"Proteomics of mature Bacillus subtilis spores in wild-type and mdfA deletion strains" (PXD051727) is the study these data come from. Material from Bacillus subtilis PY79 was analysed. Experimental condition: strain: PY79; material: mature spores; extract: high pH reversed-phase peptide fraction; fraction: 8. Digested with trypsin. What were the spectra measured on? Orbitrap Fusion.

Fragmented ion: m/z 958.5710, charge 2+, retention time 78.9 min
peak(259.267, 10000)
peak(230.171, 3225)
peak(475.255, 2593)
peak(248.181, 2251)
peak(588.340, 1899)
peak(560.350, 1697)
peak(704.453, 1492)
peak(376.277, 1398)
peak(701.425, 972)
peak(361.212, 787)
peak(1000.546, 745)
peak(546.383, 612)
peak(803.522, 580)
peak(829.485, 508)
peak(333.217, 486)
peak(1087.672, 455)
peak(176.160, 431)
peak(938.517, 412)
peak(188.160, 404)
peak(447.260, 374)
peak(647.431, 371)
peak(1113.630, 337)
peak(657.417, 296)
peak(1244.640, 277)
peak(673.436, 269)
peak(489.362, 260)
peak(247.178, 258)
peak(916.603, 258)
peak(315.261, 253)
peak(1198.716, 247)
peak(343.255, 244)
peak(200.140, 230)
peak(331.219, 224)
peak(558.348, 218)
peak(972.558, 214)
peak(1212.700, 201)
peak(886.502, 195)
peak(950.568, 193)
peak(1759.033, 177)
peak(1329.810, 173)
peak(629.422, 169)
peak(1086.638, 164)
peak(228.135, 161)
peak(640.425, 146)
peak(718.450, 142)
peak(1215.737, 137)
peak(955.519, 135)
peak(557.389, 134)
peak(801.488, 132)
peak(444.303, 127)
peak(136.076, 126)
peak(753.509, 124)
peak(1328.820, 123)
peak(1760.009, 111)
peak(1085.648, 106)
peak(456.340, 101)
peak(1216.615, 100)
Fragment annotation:
376.277  y1
489.362  y2
546.383  y3
647.431  y4
704.453  y5
803.522  y6
916.603  y7
1087.672  y9
1215.737  y10
1328.820  y11
361.212  b1
475.255  b2
588.340  b3
701.425  b4
829.485  b5
886.502  b6
1000.546  b7
1113.630  b8
1212.700  b9
629.422  y4-18
333.217  a1
447.260  a2
560.350  a3
801.488  a5
972.558  a7
200.140  int NI-28
228.135  int NI
230.171  cleaved tag
Suggested sequence: [+229.1629]-MNIIQGNLVGTGLK[+229.1629] (99%)
Modifications: a TMT 6/10/11-plex tag on the N-terminus and a TMT 6/10/11-plex tag on K14; Calculated monoisotopic mass: 1915.1330 Da; Error: -2.9 ppm; Bond coverage: 13 of 13; Protein's organism: Bacillus subtilis; Precursor neutral mass: 1915.127 Da; Stretches of unproven order: none